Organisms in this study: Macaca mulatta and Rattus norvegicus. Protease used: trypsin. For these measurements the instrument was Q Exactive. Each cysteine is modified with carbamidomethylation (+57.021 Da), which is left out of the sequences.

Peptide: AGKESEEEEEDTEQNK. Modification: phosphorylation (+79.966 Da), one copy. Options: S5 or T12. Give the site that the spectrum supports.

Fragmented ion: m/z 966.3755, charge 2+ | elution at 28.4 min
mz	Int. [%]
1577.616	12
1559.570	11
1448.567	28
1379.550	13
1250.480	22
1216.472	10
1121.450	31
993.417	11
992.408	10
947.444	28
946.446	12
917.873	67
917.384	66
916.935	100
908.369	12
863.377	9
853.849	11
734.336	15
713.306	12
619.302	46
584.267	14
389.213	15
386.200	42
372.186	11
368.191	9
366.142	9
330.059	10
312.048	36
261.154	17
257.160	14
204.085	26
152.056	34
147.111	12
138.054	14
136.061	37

Placement on S5 fits y5 at 619.302, y9 at 1121.450 and y10 at 1250.480; placement on T12 does not. The site turns out to be S5: AGKES[Phospho]EEEEEDTEQNK.

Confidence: 99%
Fragment annotation: 147.11 y1; 257.16 b3; 261.15 y2; 368.19 b4-H2O; 372.19 y3-NH3; 386.20 b4; 389.21 y3; 584.27 b6-H3PO4; 619.30 y5; 713.31 b7-H3PO4; 734.34 y6; 863.38 y7; 917.38 precursor-H3PO4^2; 992.41 y8; 993.42 y8 iso1; 1121.45 y9; 1250.48 y10; 1379.55 y11; 1448.57 y12-H3PO4; 1577.62 y13-H3PO4